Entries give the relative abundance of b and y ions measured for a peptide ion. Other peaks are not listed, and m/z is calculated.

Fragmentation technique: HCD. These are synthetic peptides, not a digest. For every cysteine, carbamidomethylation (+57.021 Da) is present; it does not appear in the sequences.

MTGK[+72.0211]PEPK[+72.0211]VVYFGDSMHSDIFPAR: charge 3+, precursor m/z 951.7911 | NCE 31
172.108 ... 7.6 y3(2+)
175.119 ... 75.9 y1
233.095 ... 55.4 b2
343.209 ... 39.1 y3
471.743 ... 23.0 y8(2+)
490.233 ... 67.7 b4
490.277 ... 45.1 y4
507.252 ... 2.3 b8(2+)
580.779 ... 19.3 y10(2+)
587.286 ... 6.1 b5
603.361 ... 16.5 y5
718.388 ... 22.8 y6
805.420 ... 20.6 y7
821.870 ... 100.0 y14(2+)
871.404 ... 58.3 y15(2+)
942.479 ... 26.0 y8
1020.996 ... 11.9 y17(2+)
1069.522 ... 79.8 y18(2+)
1073.520 ... 4.2 y9
1160.552 ... 7.4 y10
1182.548 ... 62.9 b20(2+)
1182.570 ... 62.9 y20(2+)
1332.600 ... 45.4 y12
1479.669 ... 17.0 y13
1642.732 ... 25.9 y14
1741.800 ... 24.7 y15
1840.869 ... 8.6 y16

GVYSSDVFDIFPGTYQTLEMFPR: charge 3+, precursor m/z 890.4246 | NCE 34
157.097 ... 45.8 b2
175.119 ... 28.5 y1
419.240 ... 52.9 y3
792.407 ... 100.0 y6
893.455 ... 73.6 y7
1021.514 ... 44.6 y8

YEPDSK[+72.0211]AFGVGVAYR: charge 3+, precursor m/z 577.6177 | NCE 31
175.119 ... 100.0 y1
293.113 ... 31.7 b2
338.182 ... 26.7 y2
390.166 ... 3.0 b3
396.674 ... 1.8 b6(2+)
409.219 ... 18.0 y3
432.193 ... 3.7 b7(2+)
434.737 ... 4.8 y8(2+)
470.256 ... 2.5 y9(2+)
505.193 ... 1.2 b4
508.288 ... 38.8 y4
534.238 ... 6.7 b9(2+)
565.309 ... 48.9 y5
664.378 ... 16.1 y6
719.870 ... 6.7 y13(2+)
721.399 ... 14.5 y7
778.867 ... 9.9 b14(2+)
792.341 ... 2.7 b6
868.468 ... 21.2 y8
939.505 ... 15.7 y9
1226.653 ... 2.7 y11

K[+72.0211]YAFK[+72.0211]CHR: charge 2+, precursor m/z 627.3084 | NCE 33
175.119 ... 56.2 y1
312.178 ... 36.3 y2
364.187 ... 63.9 b2
435.224 ... 100.0 b3
582.292 ... 21.9 b4
782.408 ... 12.1 b5